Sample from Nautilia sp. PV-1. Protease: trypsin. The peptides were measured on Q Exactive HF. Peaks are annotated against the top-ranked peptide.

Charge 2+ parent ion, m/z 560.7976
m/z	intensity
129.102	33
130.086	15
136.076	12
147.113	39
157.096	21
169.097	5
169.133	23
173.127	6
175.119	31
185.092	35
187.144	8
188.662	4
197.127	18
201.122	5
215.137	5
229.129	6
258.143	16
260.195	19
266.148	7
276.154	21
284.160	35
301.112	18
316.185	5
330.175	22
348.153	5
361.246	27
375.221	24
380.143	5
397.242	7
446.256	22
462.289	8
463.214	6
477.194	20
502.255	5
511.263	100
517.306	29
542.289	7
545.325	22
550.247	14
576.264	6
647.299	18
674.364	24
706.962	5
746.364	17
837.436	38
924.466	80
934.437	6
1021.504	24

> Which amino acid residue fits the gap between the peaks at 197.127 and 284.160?
It works out to 87.033, which fits serine (S) (residue mass 87.032).

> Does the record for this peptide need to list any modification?
No, nothing to report.

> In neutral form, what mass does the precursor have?
1119.581 Da, from (m/z − 1.00728) × 2.

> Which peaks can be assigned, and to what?
147.113: y1 +K
276.154: y2 +E
375.221: y3 +V
446.256: y4 +A
545.325: y5 +V
674.364: y6 +E
837.436: y7 +Y
924.466: y8 +S
1021.504: y9 +P
511.263: y9^2
197.127: b2 +VP
284.160: b3 +S
576.264: b5 +YE
746.364: b7 +VA
129.102: y1-H2O
130.086: y1-NH3
258.143: y2-H2O
502.255: y9-H2O^2
266.148: b3-H2O
169.133: a2
157.096: internal PS-CO
185.092: internal PS
348.153: internal PSY
380.143: internal SYE
463.214: internal YEVA
477.194: internal PSYE
647.299: internal PSYEVA
136.076: immonium Y

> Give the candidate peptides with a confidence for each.
VPSYEVAVEK
Confidence in the match: 99%
Other possibilities: -